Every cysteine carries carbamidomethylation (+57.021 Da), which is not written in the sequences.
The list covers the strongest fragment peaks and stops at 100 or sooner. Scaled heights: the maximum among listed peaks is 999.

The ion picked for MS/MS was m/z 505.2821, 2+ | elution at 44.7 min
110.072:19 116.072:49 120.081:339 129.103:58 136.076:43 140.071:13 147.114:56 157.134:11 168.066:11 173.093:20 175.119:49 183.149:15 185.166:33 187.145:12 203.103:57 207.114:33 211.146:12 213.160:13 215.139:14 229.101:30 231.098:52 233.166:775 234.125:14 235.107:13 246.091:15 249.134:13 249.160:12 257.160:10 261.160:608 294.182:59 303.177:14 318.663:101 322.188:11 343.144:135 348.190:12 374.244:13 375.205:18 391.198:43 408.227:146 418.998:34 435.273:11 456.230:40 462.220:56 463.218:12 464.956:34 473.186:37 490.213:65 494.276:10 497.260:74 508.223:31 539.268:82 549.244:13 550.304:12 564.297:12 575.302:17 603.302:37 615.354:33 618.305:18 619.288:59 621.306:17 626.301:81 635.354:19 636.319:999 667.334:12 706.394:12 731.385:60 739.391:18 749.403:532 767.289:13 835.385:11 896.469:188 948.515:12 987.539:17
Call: IFLPMNFK (confidence 99%)
Molecular formula: C50H76N10O10S | Calculated monoisotopic mass: 1008.5467 Da | Precursor mass error: +3.0 ppm | Explained intensity: 78% | Cleavages seen: 7 of 7 | Protein match: Ecto-ADP-ribosyltransferase 3 (ART3, Q13508) | Position in protein: 84-91 | Protein's organism: Homo sapiens | Stretches of unproven order: none
Fragment matches:
m/z 120.081: Imm-F
m/z 129.103: y1-H2O
m/z 147.114: y1
m/z 183.149: int(LP-CO)
m/z 211.146: int(LP)
m/z 229.101: int(PM)
m/z 233.166: a2
m/z 246.091: int(MN)
m/z 261.160: b2
m/z 294.182: y2
m/z 318.663: y5^2
m/z 343.144: int(PMN)
m/z 374.244: b3
m/z 375.205: y6^2
m/z 391.198: y3-NH3
m/z 408.227: y3
m/z 456.230: int(LPMN)
m/z 490.213: int(PMNF)
m/z 539.268: y4
m/z 619.288: y5-NH3
m/z 636.319: y5
m/z 749.403: y6
m/z 896.469: y7

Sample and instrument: organism=Homo sapiens. Note that fragmentation was by HCD.